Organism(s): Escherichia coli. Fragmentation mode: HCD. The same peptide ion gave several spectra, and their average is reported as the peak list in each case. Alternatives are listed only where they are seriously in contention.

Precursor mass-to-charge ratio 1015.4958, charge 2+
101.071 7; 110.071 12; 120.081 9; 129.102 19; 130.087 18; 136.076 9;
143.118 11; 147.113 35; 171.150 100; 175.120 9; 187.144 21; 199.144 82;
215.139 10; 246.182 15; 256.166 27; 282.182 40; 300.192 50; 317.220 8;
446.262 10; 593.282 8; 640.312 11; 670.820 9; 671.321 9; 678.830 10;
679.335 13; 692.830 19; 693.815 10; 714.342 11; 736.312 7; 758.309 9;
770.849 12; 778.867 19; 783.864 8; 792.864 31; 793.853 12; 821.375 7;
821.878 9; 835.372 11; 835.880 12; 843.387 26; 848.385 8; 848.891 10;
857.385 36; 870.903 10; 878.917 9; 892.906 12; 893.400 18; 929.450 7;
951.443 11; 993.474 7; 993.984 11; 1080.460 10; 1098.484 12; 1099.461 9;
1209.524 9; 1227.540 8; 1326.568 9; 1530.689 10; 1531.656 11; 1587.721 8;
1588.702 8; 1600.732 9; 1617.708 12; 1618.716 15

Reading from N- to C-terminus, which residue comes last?
K, lysine.

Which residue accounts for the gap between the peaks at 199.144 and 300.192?
Observed 101.048, residue mass 101.048, matched to threonine (T).

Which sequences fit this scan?
VVTLSGFVESQAQAEEAVK plus a potassium ion in place of a proton (+37.956 Da), site not determined (confidence 99%)

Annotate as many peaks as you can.
* 147.113 = y1
* 246.182 = y2
* 317.220 = y3
* 446.262 = y4
* 1530.689 = y14
* 1617.708 = y15
* 199.144 = b2
* 300.192 = b3
* 129.102 = y1-H2O
* 130.087 = y1-NH3
* 1209.524 = y11-H2O
* 857.385 = y16-NH3(2+)
* 282.182 = b3-H2O
* 171.150 = a2
* 187.144 = internal TL-CO
* 215.139 = internal TL
* 101.071 = imm(Q)
* 120.081 = imm(F)
* 1618.716 = y15 iso1

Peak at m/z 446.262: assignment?
The peak at m/z 446.262 is y4: the last 4 residues (EAVK), charge 1+.

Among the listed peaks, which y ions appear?
y1, y2, y3, y4, y14 and y15.

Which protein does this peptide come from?
Osmotically-inducible protein Y (osmY, P0AFH8), residues 86 to 104.